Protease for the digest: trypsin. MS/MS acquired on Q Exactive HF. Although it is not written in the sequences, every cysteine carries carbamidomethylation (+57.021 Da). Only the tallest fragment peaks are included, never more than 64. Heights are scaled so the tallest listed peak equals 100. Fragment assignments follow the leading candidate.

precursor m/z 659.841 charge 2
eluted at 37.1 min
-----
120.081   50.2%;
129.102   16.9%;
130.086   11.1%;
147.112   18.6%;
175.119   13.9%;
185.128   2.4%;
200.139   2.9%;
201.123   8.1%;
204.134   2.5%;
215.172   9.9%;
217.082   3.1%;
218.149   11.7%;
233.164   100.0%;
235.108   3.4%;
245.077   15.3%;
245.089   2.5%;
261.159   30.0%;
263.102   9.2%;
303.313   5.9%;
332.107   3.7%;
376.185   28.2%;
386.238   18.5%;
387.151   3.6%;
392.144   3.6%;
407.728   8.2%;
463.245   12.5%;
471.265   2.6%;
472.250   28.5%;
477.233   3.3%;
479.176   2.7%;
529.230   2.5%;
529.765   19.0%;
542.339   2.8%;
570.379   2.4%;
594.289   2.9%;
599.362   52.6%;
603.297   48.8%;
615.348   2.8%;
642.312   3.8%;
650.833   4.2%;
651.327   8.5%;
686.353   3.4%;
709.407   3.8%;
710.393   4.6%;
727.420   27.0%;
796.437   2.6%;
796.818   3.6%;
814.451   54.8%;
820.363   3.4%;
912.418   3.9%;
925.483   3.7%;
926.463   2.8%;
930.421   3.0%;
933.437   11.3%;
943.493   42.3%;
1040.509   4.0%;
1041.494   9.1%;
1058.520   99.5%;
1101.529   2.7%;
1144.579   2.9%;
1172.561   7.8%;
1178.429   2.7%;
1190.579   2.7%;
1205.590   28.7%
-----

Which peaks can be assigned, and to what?
- 147.112: y1+
- 218.149: y2+
- 386.238: y4+
- 542.339: y5+
- 599.362: y6+
- 727.420: y7+
- 814.451: y8+
- 407.728: y8++
- 943.493: y9+
- 472.250: y9++
- 1058.520: y10+
- 529.765: y10++
- 1205.590: y11+
- 603.297: y11++
- 261.159: b2+
- 376.185: b3+
- 933.437: b8+
- 1101.529: b10+
- 1172.561: b11+
- 129.102: y1-H2O+
- 130.086: y1-NH3+
- 200.139: y2-H2O+
- 201.123: y2-NH3+
- 710.393: y7-NH3+
- 796.437: y8-H2O+
- 925.483: y9-H2O+
- 926.463: y9-NH3+
- 463.245: y9-H2O++
- 1040.509: y10-H2O+
- 1041.494: y10-NH3+
- 594.289: y11-H2O++
- 233.164: a2+
- 650.833: precursor-H2O++
- 651.327: precursor-NH3++
- 217.082: internal ES
- 235.108: internal FN(+0.98)-CO
- 245.077: internal N(+0.98)E
- 263.102: internal FN(+0.98)
- 332.107: internal N(+0.98)ES
- 392.144: internal FN(+0.98)E
- 479.176: internal FN(+0.98)ES
- 120.081: imm. F

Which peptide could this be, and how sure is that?
  IFN(+0.98)ESQGRPAAK 0.99

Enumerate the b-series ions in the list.
b2, b3, b8, b10 and b11.

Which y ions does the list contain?
y1, y2, y4, y5, y6, y7, y8, y9, y10 and y11.